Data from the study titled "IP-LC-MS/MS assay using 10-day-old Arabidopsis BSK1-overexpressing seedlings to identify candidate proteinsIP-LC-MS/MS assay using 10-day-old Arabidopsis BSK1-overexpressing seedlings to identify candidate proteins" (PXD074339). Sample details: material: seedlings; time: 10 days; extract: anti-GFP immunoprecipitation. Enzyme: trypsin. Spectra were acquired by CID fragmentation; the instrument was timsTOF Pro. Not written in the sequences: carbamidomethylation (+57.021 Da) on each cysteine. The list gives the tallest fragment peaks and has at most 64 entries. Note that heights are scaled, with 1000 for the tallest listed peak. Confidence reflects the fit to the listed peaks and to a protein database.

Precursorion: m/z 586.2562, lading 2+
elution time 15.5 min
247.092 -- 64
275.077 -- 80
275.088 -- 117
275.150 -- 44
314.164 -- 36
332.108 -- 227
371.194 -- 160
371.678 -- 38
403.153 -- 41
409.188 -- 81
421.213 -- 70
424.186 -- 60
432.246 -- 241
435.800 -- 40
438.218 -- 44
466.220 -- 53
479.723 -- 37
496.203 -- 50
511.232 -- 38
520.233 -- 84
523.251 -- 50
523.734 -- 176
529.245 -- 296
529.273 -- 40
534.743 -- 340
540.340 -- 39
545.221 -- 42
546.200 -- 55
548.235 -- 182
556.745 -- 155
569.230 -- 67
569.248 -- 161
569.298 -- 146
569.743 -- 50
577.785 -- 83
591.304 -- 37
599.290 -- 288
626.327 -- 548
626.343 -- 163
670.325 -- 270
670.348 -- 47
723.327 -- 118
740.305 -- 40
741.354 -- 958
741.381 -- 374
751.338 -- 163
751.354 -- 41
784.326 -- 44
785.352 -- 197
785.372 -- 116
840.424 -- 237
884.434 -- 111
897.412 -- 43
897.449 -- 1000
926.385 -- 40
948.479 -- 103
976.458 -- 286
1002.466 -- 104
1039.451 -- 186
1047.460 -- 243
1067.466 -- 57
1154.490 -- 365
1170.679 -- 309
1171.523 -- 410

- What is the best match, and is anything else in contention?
  NCGVDGHWAR
Confidence: high, 99%

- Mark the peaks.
  247.09 a(2)
275.09 b(2)
332.11 b(3)
409.19 internal VDGH
432.25 y(3)
496.20 internal DGHW
520.23 y(9)-H2O^2+
529.25 y(9)^2+
546.20 b(5)
569.30 y(4)
626.33 y(5)
741.35 y(6)
840.42 y(7)
897.45 y(8)
926.39 b(8)
1171.52 prec

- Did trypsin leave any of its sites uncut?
  Zero missed sites.

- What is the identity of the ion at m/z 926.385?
  m/z 926.385 is b(8): the first 8 residues (NCGVDGHW), charge 1+.

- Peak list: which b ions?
  b2, b3, b5 and b8.